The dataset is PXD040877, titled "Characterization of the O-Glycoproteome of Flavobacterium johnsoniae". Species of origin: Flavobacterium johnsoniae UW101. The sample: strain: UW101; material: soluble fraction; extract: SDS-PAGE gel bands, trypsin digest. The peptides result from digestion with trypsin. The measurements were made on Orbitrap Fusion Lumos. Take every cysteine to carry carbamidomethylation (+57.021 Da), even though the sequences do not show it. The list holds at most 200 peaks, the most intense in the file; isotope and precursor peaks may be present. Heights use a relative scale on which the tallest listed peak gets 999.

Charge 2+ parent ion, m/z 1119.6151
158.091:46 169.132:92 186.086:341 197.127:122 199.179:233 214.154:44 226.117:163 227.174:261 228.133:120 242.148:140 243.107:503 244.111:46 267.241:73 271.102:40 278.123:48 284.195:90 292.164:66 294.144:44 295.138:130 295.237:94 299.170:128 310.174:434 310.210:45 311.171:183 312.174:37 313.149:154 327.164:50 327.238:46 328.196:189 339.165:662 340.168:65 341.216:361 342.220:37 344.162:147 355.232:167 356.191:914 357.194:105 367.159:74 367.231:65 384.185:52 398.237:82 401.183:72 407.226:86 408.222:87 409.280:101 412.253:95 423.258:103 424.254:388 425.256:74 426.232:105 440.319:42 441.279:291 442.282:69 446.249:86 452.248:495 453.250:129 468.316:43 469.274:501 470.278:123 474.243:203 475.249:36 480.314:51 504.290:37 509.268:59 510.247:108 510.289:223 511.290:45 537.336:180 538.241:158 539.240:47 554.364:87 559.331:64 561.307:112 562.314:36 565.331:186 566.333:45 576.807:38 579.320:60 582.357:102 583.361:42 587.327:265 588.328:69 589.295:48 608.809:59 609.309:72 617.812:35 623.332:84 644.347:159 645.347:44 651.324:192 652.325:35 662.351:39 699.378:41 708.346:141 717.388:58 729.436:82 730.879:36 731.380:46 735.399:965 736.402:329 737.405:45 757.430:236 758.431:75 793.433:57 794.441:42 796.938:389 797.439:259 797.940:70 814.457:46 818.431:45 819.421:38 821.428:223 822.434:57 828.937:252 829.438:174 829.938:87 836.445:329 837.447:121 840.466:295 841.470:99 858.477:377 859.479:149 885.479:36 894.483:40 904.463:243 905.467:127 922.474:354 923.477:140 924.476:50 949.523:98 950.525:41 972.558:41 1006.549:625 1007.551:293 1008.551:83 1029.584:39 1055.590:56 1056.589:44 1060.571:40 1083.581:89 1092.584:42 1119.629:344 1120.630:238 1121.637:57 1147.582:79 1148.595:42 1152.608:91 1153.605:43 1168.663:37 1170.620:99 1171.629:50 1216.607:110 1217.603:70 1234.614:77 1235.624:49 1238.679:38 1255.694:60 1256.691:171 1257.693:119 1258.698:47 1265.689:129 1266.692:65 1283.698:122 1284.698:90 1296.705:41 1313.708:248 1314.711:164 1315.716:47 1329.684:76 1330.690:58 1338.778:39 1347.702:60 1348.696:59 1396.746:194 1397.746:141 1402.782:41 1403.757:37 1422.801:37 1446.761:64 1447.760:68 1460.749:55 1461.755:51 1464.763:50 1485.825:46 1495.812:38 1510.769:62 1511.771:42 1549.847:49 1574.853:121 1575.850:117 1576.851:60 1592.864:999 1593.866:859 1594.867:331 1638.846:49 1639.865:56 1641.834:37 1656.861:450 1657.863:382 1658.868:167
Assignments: {"199.179": "a2", "227.174": "b2", "242.148": "internal AGI", "243.107": "internal NAG", "244.111": "internal NAG 13C", "284.195": "internal LGL", "292.164": "y2-H2O", "295.138": "internal PQS-H2O", "299.170": "internal LNA", "310.174": "y2", "310.210": "internal IPV", "313.149": "internal PQS", "327.164": "internal TPQ", "341.216": "b3", "342.220": "b3 13C", "344.162": "internal PVM[Oxidation]", "356.191": "internal LNAG", "357.194": "internal LNAG 13C", "367.231": "internal GIPV", "401.183": "internal PVM[Oxidation]G", "412.253": "b4", "423.258": "y3", "426.232": "internal PQSI", "441.279": "a5", "442.282": "a5 13C", "452.248": "b5-NH3", "453.250": "b5-NH3 13C", "469.274": "b5", "470.278": "b5 13C", "510.289": "y4", "511.290": "y4 13C", "538.241": "internal PVM[Oxidation]GH", "539.240": "internal PVM[Oxidation]GH 13C", "554.364": "a6", "565.331": "b6-NH3", "566.333": "b6-NH3 13C", "582.357": "b6", "583.361": "b6 13C", "589.295": "internal PQSIY", "651.324": "internal PVM[Oxidation]GHL", "652.325": "internal PVM[Oxidation]GHL 13C", "717.388": "y6-H2O", "730.879": "y13++", "731.380": "y13++ 13C", "735.399": "y6", "736.402": "y6 13C", "737.405": "y6 13C2", "796.938": "y15-CH4SO++", "797.439": "y15-CH4SO++ 13C", "797.940": "y15-CH4SO++ 13C2", "818.431": "y7-H2O", "819.421": "y7-NH3", "828.937": "y15++", "829.438": "y15++ 13C", "829.938": "y15++ 13C2", "836.445": "y7", "837.447": "y7 13C", "885.479": "y16++", "949.523": "y8", "950.525": "y8 13C", "1006.549": "y9", "1007.551": "y9 13C", "1008.551": "y9 13C2", "1055.590": "b11-CH4SO", "1056.589": "b11-CH4SO 13C", "1238.679": "y11-H2O", "1256.691": "y11", "1257.693": "y11 13C", "1258.698": "y11 13C2", "1313.708": "y12", "1314.711": "y12 13C", "1315.716": "y12 13C2", "1338.778": "b14-CH4SO", "1396.746": "y13-CH4SO", "1397.746": "y13-CH4SO 13C", "1402.782": "b14", "1460.749": "y13", "1461.755": "y13 13C", "1485.825": "b15-H2O", "1495.812": "y14-CH4SO", "1592.864": "y15-CH4SO", "1593.866": "y15-CH4SO 13C", "1594.867": "y15-CH4SO 13C2", "1638.846": "y15-H2O", "1656.861": "y15", "1657.863": "y15 13C", "1658.868": "y15 13C2"}
Match: ILNAGIPVM[Oxidation]GHLGLTPQSIYK (prob. 99%)
Mods: oxidation on M9
Molecular formula: C102H168N26O28S
Theoretical neutral mass: 2237.2242 Da
Mass error: -3.8 ppm
Explained intensity: 58%
Backbone bonds with an ion: 15 of 20
Neutral mass: 2237.216 Da